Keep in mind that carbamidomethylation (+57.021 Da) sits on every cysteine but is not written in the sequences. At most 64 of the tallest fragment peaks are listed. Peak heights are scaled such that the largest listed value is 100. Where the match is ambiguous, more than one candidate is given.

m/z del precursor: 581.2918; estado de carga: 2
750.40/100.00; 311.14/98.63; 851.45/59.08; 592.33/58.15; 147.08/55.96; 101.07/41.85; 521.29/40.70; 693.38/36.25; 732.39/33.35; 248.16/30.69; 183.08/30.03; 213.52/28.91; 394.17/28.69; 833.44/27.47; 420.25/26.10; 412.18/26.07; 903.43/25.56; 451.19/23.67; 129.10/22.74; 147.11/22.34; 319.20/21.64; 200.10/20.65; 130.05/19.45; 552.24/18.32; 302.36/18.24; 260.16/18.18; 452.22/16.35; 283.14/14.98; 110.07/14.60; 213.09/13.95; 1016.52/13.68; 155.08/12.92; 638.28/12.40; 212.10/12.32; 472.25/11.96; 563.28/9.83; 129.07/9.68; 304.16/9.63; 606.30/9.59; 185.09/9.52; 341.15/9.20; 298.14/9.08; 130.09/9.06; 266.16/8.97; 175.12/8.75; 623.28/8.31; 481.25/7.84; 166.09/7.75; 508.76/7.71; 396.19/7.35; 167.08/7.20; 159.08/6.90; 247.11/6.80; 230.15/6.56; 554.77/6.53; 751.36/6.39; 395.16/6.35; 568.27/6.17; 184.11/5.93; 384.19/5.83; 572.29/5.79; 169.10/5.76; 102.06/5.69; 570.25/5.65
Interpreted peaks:
- y1 +K, 147.11
- y2 +T, 248.16
- y3 +A, 319.20
- y4 +T, 420.25
- y5 +T, 521.29
- y6 +A, 592.33
- y7 +T, 693.38
- y8 +G, 750.40
- y9 +T, 851.45
- b2 +[Gln->pyro-Glu]-QA, 183.08
- b3 +Q, 311.14
- b4 +T, 412.18
- b6 +GT, 570.25
- y1-H2O, 129.10
- y1-NH3, 130.09
- y2-H2O, 230.15
- y8-H2O, 732.39
- y9-H2O, 833.44
- y10-H2O++, 481.25
- b4-H2O, 394.17
- b4-NH3, 395.16
- b5-H2O, 451.19
- b6-H2O, 552.24
- b7-H2O, 623.28
- a2, 155.08
- a3, 283.14
- a4, 384.19
- p-H2O++, 572.29
- int. TG, 159.08
- int. AQ, 200.10
- imm Q, 101.07
Assignment: [Gln->pyro-Glu]-QAQTGTATTATK
Conf.: high
Modified residues: cyclisation to pyroglutamate on the N-terminus; Calculated monoisotopic mass: 1160.5673 Da; Share of listed intensity explained: 67%; Cleavages seen: 10 of 11; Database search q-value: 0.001; Order taken from the database: Q1-A2

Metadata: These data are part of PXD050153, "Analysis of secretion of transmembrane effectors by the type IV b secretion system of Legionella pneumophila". Taxon: Legionella pneumophila. The protease used was trypsin. Recorded with HCD fragmentation (instrument: Q Exactive).